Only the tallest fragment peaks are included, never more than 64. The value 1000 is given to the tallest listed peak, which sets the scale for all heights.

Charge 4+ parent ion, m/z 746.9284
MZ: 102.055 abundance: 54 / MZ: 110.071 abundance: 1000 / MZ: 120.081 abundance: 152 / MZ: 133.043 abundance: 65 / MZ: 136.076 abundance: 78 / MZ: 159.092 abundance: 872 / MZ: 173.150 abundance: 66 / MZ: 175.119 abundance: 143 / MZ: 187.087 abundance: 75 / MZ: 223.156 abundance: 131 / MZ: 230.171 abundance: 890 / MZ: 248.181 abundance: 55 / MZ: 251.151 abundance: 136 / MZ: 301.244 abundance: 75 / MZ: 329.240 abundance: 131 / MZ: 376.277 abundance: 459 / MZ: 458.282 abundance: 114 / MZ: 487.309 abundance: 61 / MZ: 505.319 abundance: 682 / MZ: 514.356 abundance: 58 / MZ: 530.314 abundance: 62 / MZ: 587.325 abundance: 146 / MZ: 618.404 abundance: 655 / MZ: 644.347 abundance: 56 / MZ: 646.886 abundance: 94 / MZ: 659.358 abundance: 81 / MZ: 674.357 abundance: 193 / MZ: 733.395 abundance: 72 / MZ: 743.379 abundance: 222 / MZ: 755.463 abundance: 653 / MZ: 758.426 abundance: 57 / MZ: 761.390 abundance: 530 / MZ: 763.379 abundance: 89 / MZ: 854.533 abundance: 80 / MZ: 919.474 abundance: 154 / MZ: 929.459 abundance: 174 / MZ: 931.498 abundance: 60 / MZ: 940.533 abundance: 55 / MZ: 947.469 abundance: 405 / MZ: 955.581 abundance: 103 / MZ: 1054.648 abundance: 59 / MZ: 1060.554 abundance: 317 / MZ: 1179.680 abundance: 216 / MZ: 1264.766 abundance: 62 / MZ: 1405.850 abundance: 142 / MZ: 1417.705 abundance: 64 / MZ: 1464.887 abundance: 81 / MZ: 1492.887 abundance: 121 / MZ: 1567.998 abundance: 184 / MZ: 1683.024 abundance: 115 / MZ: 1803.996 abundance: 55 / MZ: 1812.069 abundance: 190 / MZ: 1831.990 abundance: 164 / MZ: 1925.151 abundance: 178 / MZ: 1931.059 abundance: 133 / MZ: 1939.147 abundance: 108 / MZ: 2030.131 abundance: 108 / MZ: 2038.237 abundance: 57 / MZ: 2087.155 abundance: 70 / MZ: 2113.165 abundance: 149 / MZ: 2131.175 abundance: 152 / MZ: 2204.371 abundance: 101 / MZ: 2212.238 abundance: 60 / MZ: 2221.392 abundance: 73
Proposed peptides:
  [+229.1629]-VEESSWLIEDGK[+229.1629]VVTVHLEK[+229.1629]: 99%
PTMs: a TMT 6/10/11-plex tag on the N-terminus, a TMT 6/10/11-plex tag on K12 and a TMT 6/10/11-plex tag on K20
Chemical formula: C127[13C]12H225N28[15N]3O40
Explained intensity: 83%
Bonds covered: 18 of 19
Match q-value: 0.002
Protein match: Nuclear migration protein nudC (NUDC, Q9Y266)
Protein's organism: Homo sapiens
Order not shown by the fragments: G11-K12
Assignments: 102.055 imm(E); 110.071 imm(H); 159.092 imm(W); 223.156 internal HL-CO; 230.171 tag ion; 251.151 internal HL; 301.244 a1; 329.240 b1; 376.277 y1; 458.282 b2; 487.309 y2-H2O; 505.319 y2; 514.356 internal GK[+229.1629]V; 530.314 internal DGK[+229.1629]; 587.325 b3; 618.404 y3; 659.358 internal EDGK[+229.1629]; 674.357 b4; 733.395 a5; 743.379 b5-H2O; 755.463 y4; 761.390 b5; 854.533 y5; 919.474 a6; 929.459 b6-H2O; 947.469 b6; 955.581 y6; 1054.648 y7; 1060.554 b7; 1417.705 b10; 1567.998 y10; 1683.024 y11; 1803.996 a12; 1812.069 y12; 1831.990 b12; 1925.151 y13; 1931.059 b13; 2030.131 b14; 2038.237 y14; 2113.165 b15-H2O; 2131.175 b15; 2212.238 b16-H2O

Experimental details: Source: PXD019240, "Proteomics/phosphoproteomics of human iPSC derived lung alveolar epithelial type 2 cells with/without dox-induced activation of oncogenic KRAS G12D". The sample comes from Homo sapiens. Experimental condition: strain: iPSC line with NKX2-1 GFP and SFTPC tdTomato reporters; material: iPSC-derived alveolar epithelial type 2 cells; genotype: doxycycline-inducible KRAS G12D in AAVS1; extract: whole proteome; tmt mix: doxycycline vs vehicle. Digestion of the proteins employed trypsin. Acquisition instrument: Q Exactive HF-X. Multiply charged fragments may be listed at their singly charged m/z, since the data were charge-deconvoluted.